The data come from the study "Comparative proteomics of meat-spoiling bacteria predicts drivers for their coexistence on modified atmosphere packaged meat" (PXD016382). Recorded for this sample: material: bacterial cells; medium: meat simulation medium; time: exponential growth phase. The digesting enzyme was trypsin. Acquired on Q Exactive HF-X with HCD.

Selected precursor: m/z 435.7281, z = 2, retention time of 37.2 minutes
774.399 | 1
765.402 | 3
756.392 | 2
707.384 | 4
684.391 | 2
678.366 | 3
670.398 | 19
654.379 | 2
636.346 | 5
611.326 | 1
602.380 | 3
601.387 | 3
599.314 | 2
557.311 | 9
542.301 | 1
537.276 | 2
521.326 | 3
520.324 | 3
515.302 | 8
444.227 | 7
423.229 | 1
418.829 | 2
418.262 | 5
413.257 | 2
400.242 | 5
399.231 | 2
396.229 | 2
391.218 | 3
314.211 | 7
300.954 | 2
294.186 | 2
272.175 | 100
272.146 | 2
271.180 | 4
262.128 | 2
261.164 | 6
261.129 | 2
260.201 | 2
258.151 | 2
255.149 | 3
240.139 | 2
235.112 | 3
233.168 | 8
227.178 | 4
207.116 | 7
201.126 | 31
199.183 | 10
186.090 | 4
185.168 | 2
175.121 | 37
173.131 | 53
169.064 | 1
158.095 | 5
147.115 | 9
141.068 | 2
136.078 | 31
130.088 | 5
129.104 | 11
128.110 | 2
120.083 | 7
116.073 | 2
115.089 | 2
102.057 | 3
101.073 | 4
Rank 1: YAVNFEK
Estimated confidence: 0.80
Other contenders: another sequence or form, probability 0.20
Measured neutral mass: 869.442 Da
Fragment ions:
m/z 147.12: y1 +K
m/z 423.23: y3 +FE
m/z 537.28: y4 +N
m/z 636.35: y5 +V
m/z 707.38: y6 +A
m/z 235.11: b2 +YA
m/z 129.10: y1-H2O
m/z 130.09: y1-NH3
m/z 258.15: y2-H2O
m/z 207.12: a2
m/z 102.06: imm. E
m/z 120.08: imm. F
m/z 136.08: imm. Y